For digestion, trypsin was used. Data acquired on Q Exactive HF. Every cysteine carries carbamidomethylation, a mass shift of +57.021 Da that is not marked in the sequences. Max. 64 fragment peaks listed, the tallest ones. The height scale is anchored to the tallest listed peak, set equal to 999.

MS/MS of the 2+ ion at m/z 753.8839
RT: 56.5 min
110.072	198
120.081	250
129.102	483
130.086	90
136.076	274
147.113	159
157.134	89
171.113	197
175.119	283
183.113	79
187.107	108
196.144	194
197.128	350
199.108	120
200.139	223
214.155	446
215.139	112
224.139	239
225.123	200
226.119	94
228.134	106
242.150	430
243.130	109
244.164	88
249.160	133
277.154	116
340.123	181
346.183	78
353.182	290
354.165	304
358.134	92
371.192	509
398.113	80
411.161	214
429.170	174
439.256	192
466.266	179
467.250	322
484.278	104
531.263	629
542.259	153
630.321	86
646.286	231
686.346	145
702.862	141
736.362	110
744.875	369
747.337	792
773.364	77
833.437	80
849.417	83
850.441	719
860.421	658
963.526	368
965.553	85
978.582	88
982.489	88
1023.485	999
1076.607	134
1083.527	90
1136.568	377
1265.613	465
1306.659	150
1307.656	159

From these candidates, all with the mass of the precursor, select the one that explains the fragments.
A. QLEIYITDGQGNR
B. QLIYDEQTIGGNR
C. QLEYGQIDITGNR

Candidate A: QLEIYITDGQGNR.

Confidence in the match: 99%
What each peak is: 136.076 = Imm-Y, 175.119 = y1, 197.128 = internal-IT-H2O, 214.155 = a2, 215.139 = internal-IT, 224.139 = b2-H2O, 225.123 = b2-NH3, 242.150 = b2, 249.160 = internal-IY-CO, 277.154 = internal-IY, 346.183 = y3, 353.182 = b3-H2O, 354.165 = b3-NH3, 371.192 = b3, 466.266 = b4-H2O, 467.250 = b4-NH3, 484.278 = b4, 531.263 = y5, 646.286 = y6, 744.875 = parent-H2O++, 747.337 = y7, 860.421 = y8, 1023.485 = y9, 1136.568 = y10, 1265.613 = y11
Apparently also in the isolation window: ENNAILPTGGSIYR, 2+, precursor 752.89. Ions: 358.134 = b3, 429.170 = b4, 542.259 = b5, 850.441 = y8, 963.526 = y9, 1076.607 = y10